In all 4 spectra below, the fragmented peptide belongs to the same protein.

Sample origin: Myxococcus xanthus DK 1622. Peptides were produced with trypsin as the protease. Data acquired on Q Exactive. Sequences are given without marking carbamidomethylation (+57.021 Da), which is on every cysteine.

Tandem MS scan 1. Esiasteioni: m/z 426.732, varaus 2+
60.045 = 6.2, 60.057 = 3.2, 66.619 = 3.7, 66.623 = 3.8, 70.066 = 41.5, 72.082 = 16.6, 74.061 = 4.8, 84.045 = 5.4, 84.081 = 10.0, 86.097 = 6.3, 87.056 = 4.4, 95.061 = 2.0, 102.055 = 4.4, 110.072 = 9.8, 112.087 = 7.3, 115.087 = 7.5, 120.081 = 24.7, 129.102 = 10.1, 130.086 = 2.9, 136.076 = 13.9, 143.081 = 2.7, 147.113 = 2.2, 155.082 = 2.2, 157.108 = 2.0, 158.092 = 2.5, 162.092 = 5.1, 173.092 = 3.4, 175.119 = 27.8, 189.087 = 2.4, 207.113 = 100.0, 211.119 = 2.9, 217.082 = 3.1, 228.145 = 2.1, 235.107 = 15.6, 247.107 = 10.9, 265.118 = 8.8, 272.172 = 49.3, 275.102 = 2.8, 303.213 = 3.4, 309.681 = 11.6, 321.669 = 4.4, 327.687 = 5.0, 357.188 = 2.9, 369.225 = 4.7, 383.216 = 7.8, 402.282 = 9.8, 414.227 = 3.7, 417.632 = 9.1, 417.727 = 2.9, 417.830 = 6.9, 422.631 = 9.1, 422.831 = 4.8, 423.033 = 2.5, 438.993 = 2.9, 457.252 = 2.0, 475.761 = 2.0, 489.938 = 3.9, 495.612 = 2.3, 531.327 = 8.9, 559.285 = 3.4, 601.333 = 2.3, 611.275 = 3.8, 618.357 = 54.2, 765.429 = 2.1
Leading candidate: SFSEVKR
How sure: 99%
Close rivals: none found
Marked peaks:
175.119  y(1)
303.213  y(2)
402.282  y(3)
531.327  y(4)
618.357  y(5)
309.681  y(5)^2+
765.429  y(6)
383.216  y(6)^2+
235.107  b(2)
157.108  y(1)-18
158.092  y(1)-17
601.333  y(5)-17
60.045  a(1)
207.113  a(2)
417.727  precursor-18^2+
189.087  int SE-28
217.082  int SE
72.082  immonium V
84.045  immonium E-18
84.081  immonium K-17
102.055  immonium E
112.087  immonium R-17
120.081  immonium F

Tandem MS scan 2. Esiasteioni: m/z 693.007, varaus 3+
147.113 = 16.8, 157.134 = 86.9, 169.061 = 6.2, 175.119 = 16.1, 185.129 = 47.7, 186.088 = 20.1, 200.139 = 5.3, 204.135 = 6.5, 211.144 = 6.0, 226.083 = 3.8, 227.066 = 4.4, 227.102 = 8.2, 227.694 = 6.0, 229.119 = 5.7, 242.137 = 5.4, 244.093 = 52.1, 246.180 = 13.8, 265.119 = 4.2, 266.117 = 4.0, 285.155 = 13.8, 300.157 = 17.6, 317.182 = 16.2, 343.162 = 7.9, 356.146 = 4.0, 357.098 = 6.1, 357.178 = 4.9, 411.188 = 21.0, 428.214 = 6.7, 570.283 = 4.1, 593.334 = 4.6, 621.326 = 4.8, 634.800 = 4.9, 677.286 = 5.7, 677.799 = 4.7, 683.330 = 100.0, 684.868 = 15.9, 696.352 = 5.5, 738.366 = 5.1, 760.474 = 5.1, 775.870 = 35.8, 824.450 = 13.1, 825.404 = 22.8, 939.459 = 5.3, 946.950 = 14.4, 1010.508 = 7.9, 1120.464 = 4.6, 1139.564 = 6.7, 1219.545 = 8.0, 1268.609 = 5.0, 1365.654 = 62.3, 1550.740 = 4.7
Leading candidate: ALDQVGQPEEADKSFSEVK
How sure: 99%
Close rivals: none found
Marked peaks:
147.113  y(1)
246.180  y(2)
696.352  y(6)
824.450  y(7)
1010.508  y(9)
1139.564  y(10)
570.283  y(10)^2+
1268.609  y(11)
634.800  y(11)^2+
1365.654  y(12)
683.330  y(12)^2+
1550.740  y(14)
775.870  y(14)^2+
825.404  y(15)^2+
946.950  y(17)^2+
185.129  b(2)
300.157  b(3)
428.214  b(4)
738.366  y(13)-18^2+
411.188  b(4)-17
157.134  a(2)
186.088  int GQ
227.102  int PE
229.119  int LD
244.093  int DQ
285.155  int QVG
343.162  int DQV
356.146  int PEE
357.178  int LDQ

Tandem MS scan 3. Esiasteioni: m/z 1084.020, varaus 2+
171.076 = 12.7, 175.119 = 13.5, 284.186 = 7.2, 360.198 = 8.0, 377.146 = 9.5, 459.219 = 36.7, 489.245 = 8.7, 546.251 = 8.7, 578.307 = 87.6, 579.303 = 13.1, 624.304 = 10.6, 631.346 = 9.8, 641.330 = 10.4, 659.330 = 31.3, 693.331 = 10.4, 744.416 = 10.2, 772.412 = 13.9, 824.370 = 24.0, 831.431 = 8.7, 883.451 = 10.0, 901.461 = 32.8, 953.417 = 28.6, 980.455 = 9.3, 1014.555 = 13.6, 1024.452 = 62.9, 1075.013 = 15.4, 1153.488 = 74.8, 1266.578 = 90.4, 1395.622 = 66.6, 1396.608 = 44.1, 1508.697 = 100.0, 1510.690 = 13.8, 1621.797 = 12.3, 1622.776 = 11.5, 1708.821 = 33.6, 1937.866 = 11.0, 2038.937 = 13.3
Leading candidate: KTNDSILELEAEMDAFANR
How sure: 99%
Close rivals: none found
Marked peaks:
175.119  y(1)
360.198  y(3)
578.307  y(5)
693.331  y(6)
824.370  y(7)
953.417  y(8)
1024.452  y(9)
1153.488  y(10)
1266.578  y(11)
1395.622  y(12)
1508.697  y(13)
1621.797  y(14)
1708.821  y(15)
2038.937  y(18)
459.219  b(4)
546.251  b(5)
659.330  b(6)
772.412  b(7)
901.461  b(8)
1014.555  b(9)
641.330  b(6)-18
883.451  b(8)-18
1075.013  precursor-18^2+

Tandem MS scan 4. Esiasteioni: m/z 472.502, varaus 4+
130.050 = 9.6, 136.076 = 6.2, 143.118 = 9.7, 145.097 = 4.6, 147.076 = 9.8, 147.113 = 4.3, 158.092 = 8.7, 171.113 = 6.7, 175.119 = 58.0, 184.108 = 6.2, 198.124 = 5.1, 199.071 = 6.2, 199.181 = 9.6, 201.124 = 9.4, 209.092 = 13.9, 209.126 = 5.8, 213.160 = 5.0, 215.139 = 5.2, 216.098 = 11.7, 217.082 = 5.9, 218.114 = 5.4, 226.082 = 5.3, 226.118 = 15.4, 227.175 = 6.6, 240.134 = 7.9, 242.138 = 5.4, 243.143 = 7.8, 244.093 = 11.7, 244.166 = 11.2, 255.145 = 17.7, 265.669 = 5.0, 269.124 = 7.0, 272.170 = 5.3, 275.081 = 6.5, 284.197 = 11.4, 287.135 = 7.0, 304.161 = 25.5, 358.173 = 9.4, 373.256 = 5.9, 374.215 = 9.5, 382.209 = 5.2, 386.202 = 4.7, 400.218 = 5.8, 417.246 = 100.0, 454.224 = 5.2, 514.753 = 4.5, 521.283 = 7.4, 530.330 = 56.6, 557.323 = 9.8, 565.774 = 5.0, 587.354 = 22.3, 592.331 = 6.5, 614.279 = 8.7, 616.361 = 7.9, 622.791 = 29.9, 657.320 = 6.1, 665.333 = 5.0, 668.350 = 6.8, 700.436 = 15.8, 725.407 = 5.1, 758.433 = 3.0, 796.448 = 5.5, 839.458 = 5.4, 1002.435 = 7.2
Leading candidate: NKDGLEKNETDIILER
How sure: 99%
Close rivals: none found
Marked peaks:
175.119  y(1)
304.161  y(2)
417.246  y(3)
209.126  y(3)^2+
530.330  y(4)
265.669  y(4)^2+
758.433  y(6)
243.143  b(2)
358.173  b(3)
657.320  b(6)
514.753  b(9)^2+
622.791  b(11)^2+
158.092  y(1)-17
287.135  y(2)-17
400.218  y(3)-17
226.118  b(2)-17
614.279  b(11)-17^2+
143.118  int GL-28
171.113  int GL
199.071  int TD-18
199.181  int II-28
216.098  int NE-28
217.082  int TD
226.082  int NE-18
227.175  int II
244.093  int NE

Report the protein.
Tetratricopeptide repeat protein (MXAN_2541, Q1D9B3).

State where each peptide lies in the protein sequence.
ALDQVGQPEEADKSFSEVK (269-287), SFSEVKR (282-288), NKDGLEKNETDIILER (495-510), KTNDSILELEAEMDAFANR (523-541).

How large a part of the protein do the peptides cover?
covered=55; length=673 residues; coverage=8%